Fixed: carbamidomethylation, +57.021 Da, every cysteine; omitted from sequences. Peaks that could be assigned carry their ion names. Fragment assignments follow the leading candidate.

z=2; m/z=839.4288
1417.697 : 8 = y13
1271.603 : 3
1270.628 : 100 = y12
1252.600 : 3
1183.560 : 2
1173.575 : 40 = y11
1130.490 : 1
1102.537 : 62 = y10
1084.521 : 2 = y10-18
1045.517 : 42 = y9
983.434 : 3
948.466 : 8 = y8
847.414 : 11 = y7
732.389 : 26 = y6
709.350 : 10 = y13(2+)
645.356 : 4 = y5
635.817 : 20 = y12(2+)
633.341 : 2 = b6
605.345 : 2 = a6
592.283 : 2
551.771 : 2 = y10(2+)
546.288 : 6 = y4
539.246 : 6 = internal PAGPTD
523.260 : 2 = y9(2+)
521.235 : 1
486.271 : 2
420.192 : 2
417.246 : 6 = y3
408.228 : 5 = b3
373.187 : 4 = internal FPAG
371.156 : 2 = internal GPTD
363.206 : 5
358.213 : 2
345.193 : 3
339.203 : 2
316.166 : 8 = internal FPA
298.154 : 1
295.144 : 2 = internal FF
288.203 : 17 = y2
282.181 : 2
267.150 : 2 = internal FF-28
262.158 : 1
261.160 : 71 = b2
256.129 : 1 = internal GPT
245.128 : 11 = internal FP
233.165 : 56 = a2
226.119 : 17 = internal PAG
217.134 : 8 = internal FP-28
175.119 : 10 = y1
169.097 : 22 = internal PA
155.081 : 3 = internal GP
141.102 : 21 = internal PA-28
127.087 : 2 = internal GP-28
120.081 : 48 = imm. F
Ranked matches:
1. LFFPAGPTDSVEELR (prob. 99%)
Mods: none
Precursor mass error: +1.2 ppm
Explained intensity: 95%
Bonds covered: 13 of 14
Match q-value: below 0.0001

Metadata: Sample organism: Microbacterium sp. Experimental condition: strain: HG3. Protein cleavage by trypsin. The instrument used was Q Exactive HF.